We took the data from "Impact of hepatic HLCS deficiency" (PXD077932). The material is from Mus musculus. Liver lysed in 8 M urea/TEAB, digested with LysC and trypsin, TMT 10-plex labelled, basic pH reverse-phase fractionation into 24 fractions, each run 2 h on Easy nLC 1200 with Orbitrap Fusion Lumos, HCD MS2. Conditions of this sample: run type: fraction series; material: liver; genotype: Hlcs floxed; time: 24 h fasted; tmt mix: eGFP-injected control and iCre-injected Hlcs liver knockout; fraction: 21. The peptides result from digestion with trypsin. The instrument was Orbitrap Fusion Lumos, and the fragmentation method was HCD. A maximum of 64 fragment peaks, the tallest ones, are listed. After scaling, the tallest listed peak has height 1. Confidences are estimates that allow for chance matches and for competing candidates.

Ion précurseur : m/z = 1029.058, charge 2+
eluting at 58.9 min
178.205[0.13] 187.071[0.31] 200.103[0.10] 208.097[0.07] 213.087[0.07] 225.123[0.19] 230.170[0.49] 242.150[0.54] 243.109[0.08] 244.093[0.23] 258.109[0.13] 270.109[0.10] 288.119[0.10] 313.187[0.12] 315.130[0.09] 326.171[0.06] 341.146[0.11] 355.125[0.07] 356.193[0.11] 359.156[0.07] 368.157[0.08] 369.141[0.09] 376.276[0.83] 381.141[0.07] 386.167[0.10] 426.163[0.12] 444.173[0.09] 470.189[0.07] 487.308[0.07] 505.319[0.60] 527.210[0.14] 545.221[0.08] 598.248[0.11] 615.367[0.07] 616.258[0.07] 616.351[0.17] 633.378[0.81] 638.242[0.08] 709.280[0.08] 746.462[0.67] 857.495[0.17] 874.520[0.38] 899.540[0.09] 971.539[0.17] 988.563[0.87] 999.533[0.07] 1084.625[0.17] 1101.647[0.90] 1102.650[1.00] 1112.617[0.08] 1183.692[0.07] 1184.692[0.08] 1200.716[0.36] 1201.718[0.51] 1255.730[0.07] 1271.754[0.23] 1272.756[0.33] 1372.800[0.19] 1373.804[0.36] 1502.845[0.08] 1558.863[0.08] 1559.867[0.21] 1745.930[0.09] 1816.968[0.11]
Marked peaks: {"y1 +K[TMT6plex]": 376.276, "y2 +E": 505.319, "y3 +Q": 633.378, "y4 +L": 746.462, "y5 +Q": 874.520, "y6 +N": 988.563, "y7 +L": 1101.647, "y8 +V": 1200.716, "y9 +A": 1271.754, "y10 +T": 1372.800, "y12 +GE": 1558.863, "b2 +IQ": 242.150, "b3 +A": 313.187, "y2-H2O": 487.308, "y3-H2O": 615.367, "y3-NH3": 616.351, "y5-NH3": 857.495, "y6-NH3": 971.539, "y7-NH3": 1084.625, "y8-NH3": 1183.692, "b2-NH3": 225.123, "int(GE)": 187.071, "int(QA)": 200.103, "int(NQ)": 243.109, "int(GEG)": 244.093, "int(QE)": 258.109, "int(GET-H2O)": 270.109, "int(GET)": 288.119, "int(AGEG)": 315.130, "int(LNQ)": 356.193, "int(GETA)": 359.156, "int(QAGE)": 386.167, "cleaved tag": 230.170, "y7+i": 1102.650, "y8-NH3+i": 1184.692, "y8+i": 1201.718, "y9+i": 1272.756}
Top candidate: IQAGEGETAVLNQLQEK[TMT6plex] [firm, 99%]
Molecular formula: C85[13C]4H150N23[15N]O31 | Monoisotopic mass: 2056.1003 Da | Explained intensity: 81% | Backbone bonds with an ion: 13 of 16 | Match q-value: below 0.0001 | Protein's organism: Mus musculus | Neutral mass: 2056.101 Da